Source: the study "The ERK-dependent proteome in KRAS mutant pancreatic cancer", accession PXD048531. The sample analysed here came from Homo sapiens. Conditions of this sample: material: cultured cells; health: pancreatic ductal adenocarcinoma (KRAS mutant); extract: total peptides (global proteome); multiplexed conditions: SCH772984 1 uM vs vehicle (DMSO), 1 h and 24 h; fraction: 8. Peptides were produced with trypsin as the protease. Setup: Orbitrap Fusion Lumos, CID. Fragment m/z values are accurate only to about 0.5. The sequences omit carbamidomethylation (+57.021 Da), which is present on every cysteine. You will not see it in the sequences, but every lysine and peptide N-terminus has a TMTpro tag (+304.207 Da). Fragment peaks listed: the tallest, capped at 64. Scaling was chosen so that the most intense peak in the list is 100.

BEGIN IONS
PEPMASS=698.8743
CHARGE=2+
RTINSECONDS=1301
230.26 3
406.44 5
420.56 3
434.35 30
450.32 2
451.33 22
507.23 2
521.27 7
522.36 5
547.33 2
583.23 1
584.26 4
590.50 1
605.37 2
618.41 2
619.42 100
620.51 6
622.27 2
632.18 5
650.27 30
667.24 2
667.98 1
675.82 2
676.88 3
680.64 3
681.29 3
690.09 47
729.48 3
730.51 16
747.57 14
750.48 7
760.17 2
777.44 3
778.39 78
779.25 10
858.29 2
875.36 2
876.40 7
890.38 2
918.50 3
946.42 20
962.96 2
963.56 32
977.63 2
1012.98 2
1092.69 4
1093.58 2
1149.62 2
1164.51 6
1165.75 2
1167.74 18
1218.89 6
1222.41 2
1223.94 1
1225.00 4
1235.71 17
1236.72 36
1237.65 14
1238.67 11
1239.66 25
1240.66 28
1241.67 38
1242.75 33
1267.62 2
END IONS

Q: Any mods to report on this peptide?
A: No modifications to list.

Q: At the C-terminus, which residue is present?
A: The residue is arginine (R).

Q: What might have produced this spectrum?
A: LDGSTPAFER
Assignment confidence: 0.95

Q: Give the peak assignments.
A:
619.42	y5+
778.39	b5+
690.09	prec-H2O++
451.33	y3+
946.42	b7+
779.25	b5+ 13C
750.48	a5+
620.51	y5+ 13C
918.50	a7+
875.36	b6+

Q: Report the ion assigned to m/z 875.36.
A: The peak at m/z 875.36 comes from b6+, that is, the first 6 residues (LDGSTP), charge 1+.